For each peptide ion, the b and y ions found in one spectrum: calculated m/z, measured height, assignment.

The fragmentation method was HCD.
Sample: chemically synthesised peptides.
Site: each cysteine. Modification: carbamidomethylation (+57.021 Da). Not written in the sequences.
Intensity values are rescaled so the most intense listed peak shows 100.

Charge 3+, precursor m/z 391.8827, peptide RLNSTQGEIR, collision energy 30
[
> pic 175.119 / 56.0 <y1>
> pic 270.192 / 28.0 <b2>
> pic 288.203 / 59.0 <y2>
> pic 384.235 / 52.0 <b3>
> pic 417.246 / 9.0 <y3>
> pic 471.267 / 33.0 <b4>
> pic 474.267 / 100.0 <y4>
> pic 572.315 / 22.0 <b5>
> pic 602.326 / 64.0 <y5>
> pic 700.374 / 2.0 <b6>
> pic 703.373 / 2.0 <y6>
]

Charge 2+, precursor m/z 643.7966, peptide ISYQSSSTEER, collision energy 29
[
> pic 175.119 / 4.0 <y1>
> pic 201.123 / 15.0 <b2>
> pic 304.162 / 8.0 <y2>
> pic 433.204 / 2.0 <y3>
> pic 462.207 / 6.0 <y8(2+)>
> pic 492.245 / 5.0 <b4>
> pic 534.252 / 8.0 <y4>
> pic 543.739 / 12.0 <y9(2+)>
> pic 579.277 / 1.0 <b5>
> pic 587.255 / 2.0 <y10(2+)>
> pic 621.284 / 13.0 <y5>
> pic 708.316 / 31.0 <y6>
> pic 795.348 / 100.0 <y7>
> pic 923.406 / 39.0 <y8>
> pic 1086.470 / 23.0 <y9>
> pic 1173.502 / 32.0 <y10>
]

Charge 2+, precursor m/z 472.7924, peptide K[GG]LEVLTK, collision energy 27
[
> pic 147.113 / 54.0 <y1>
> pic 248.160 / 45.0 <y2>
> pic 356.229 / 21.0 <b2>
> pic 361.245 / 25.0 <y3>
> pic 460.313 / 26.0 <y4>
> pic 485.272 / 19.0 <b3>
> pic 584.340 / 18.0 <b4>
> pic 589.356 / 100.0 <y5>
> pic 697.424 / 30.0 <b5>
> pic 702.440 / 45.0 <y6>
> pic 798.472 / 20.0 <b6>
]

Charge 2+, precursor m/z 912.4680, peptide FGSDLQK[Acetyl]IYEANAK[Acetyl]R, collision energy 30
[
> pic 175.119 / 11.0 <y1>
> pic 205.097 / 7.0 <b2>
> pic 292.129 / 3.0 <b3>
> pic 345.224 / 7.0 <y2>
> pic 407.156 / 19.0 <b4>
> pic 416.262 / 7.0 <y3>
> pic 520.240 / 11.0 <b5>
> pic 530.305 / 16.0 <y4>
> pic 601.342 / 30.0 <y5>
> pic 648.299 / 9.0 <b6>
> pic 652.852 / 1.0 <y10(2+)>
> pic 709.394 / 1.0 <y11(2+)>
> pic 730.384 / 31.0 <y6>
> pic 818.404 / 12.0 <b7>
> pic 893.448 / 100.0 <y7>
> pic 931.488 / 6.0 <b8>
> pic 1006.532 / 63.0 <y8>
> pic 1094.552 / 1.0 <b9>
> pic 1176.637 / 43.0 <y9>
> pic 1304.696 / 20.0 <y10>
> pic 1417.780 / 4.0 <y11>
> pic 1532.807 / 1.0 <y12>
]

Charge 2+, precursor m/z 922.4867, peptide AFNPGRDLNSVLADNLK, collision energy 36
[
> pic 147.113 / 100.0 <y1>
> pic 219.113 / 43.0 <b2>
> pic 260.197 / 49.0 <y2>
> pic 333.156 / 14.0 <b3>
> pic 374.240 / 51.0 <y3>
> pic 489.267 / 16.0 <y4>
> pic 536.762 / 22.0 <b10(2+)>
> pic 560.304 / 78.0 <y5>
> pic 673.388 / 26.0 <y6>
> pic 756.412 / 15.0 <y14(2+)>
> pic 758.358 / 42.0 <b7>
> pic 985.485 / 19.0 <b9>
> pic 1072.517 / 73.0 <b10>
> pic 1171.585 / 82.0 <b11>
> pic 1284.670 / 64.0 <b12>
> pic 1470.734 / 61.0 <b14>
]

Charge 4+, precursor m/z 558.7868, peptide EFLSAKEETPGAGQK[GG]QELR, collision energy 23
[
> pic 175.119 / 3.0 <y1>
> pic 277.118 / 7.0 <b2>
> pic 288.203 / 4.0 <y2>
> pic 390.202 / 1.0 <b3>
> pic 399.883 / 61.0 <y10(3+)>
> pic 417.246 / 4.0 <y3>
> pic 433.565 / 3.0 <y11(3+)>
> pic 486.765 / 8.0 <y7(2+)>
> pic 522.283 / 5.0 <y8(2+)>
> pic 545.304 / 6.0 <y4>
> pic 550.794 / 20.0 <y9(2+)>
> pic 562.292 / 3.0 <y14(3+)>
> pic 585.971 / 6.0 <y15(3+)>
> pic 599.320 / 100.0 <y10(2+)>
> pic 614.982 / 23.0 <y16(3+)>
> pic 649.844 / 7.0 <y11(2+)>
> pic 652.676 / 15.0 <y17(3+)>
> pic 714.365 / 3.0 <y12(2+)>
> pic 778.887 / 2.0 <y13(2+)>
> pic 1035.499 / 2.0 <b9>
]

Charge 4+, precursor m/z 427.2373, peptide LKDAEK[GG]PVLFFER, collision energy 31
[
> pic 175.119 / 21.0 <y1>
> pic 226.119 / 7.0 <y3(2+)>
> pic 242.186 / 8.0 <b2>
> pic 267.148 / 5.0 <b6(3+)>
> pic 299.653 / 8.0 <y4(2+)>
> pic 304.162 / 25.0 <y2>
> pic 357.213 / 5.0 <b3>
> pic 400.219 / 4.0 <b6(2+)>
> pic 428.250 / 5.0 <b4>
> pic 448.745 / 4.0 <b7(2+)>
> pic 451.230 / 100.0 <y3>
> pic 454.255 / 3.0 <y7(2+)>
> pic 498.280 / 11.0 <b8(2+)>
> pic 554.822 / 4.0 <b9(2+)>
> pic 557.293 / 9.0 <b5>
> pic 575.324 / 3.0 <y8(2+)>
> pic 598.298 / 82.0 <y4>
> pic 711.382 / 15.0 <y5>
> pic 799.431 / 12.0 <b6>
> pic 810.451 / 2.0 <y6>
> pic 896.484 / 1.0 <b7>
> pic 907.504 / 2.0 <y7>
> pic 995.552 / 6.0 <b8>
]

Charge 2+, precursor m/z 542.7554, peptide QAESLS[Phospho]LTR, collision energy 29
[
> pic 175.119 / 39.0 <y1>
> pic 200.103 / 45.0 <b2>
> pic 276.167 / 63.0 <y2>
> pic 329.146 / 21.0 <b3>
> pic 335.170 / 11.0 <y5(2+)>
> pic 378.686 / 18.0 <y6(2+)>
> pic 389.251 / 36.0 <y3>
> pic 443.208 / 7.0 <y7(2+)>
> pic 556.249 / 100.0 <y4>
> pic 669.333 / 13.0 <y5>
> pic 756.365 / 68.0 <y6>
> pic 885.408 / 37.0 <y7>
> pic 956.445 / 21.0 <y8>
]

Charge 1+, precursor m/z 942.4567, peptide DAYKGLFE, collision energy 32
[
> pic 187.071 / 13.0 <b2>
> pic 295.129 / 18.0 <y2>
> pic 350.135 / 27.0 <b3>
> pic 478.230 / 21.0 <b4>
> pic 535.251 / 100.0 <b5>
> pic 593.329 / 79.0 <y5>
> pic 648.335 / 82.0 <b6>
> pic 756.393 / 19.0 <y6>
> pic 795.404 / 21.0 <b7>
]

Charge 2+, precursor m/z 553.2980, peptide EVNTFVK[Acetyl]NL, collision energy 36
[
> pic 132.102 / 31.0 <y1>
> pic 229.118 / 100.0 <b2>
> pic 246.145 / 43.0 <y2>
> pic 343.161 / 18.0 <b3>
> pic 416.250 / 32.0 <y3>
> pic 444.209 / 30.0 <b4>
> pic 591.277 / 21.0 <b5>
> pic 690.346 / 7.0 <b6>
]

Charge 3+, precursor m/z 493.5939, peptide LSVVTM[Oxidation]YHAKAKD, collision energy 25
[
> pic 134.045 / 4.0 <y1>
> pic 201.123 / 33.0 <b2>
> pic 262.140 / 4.0 <y2>
> pic 300.192 / 4.0 <b3>
> pic 333.177 / 4.0 <y3>
> pic 399.260 / 2.0 <b4>
> pic 461.272 / 2.0 <y4>
> pic 474.236 / 3.0 <b8(2+)>
> pic 490.237 / 5.0 <y8(2+)>
> pic 540.761 / 46.0 <y9(2+)>
> pic 590.295 / 75.0 <y10(2+)>
> pic 639.829 / 100.0 <y11(2+)>
> pic 669.368 / 2.0 <y6>
> pic 683.345 / 91.0 <y12(2+)>
> pic 832.431 / 2.0 <y7>
> pic 1080.514 / 2.0 <y9>
]